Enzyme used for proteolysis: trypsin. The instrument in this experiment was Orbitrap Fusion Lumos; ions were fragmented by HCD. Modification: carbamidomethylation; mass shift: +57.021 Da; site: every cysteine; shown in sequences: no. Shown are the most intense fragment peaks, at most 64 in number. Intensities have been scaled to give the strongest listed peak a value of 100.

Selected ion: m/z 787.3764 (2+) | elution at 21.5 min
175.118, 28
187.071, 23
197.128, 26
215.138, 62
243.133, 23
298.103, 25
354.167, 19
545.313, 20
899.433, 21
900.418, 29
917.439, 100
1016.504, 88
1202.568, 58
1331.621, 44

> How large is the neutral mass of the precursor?
The m/z less the proton mass (1.00728), all multiplied by 2, is 1572.738 Da.

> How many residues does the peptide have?
Residue count: 12.

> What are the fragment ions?
* 175.12 = y1 +R
* 545.31 = y3 +QK(gg)
* 917.44 = y6 +ENE
* 1016.50 = y7 +V
* 1202.57 = y9 +GE
* 1331.62 = y10 +E
* 243.13 = b2 +EL
* 899.43 = y6-H2O
* 900.42 = y6-NH3
* 354.17 = b3-H2O
* 215.14 = a2
* 187.07 = internal-EG

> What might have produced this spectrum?
ELEGEVENEQK(gg)R
Match probability: 0.99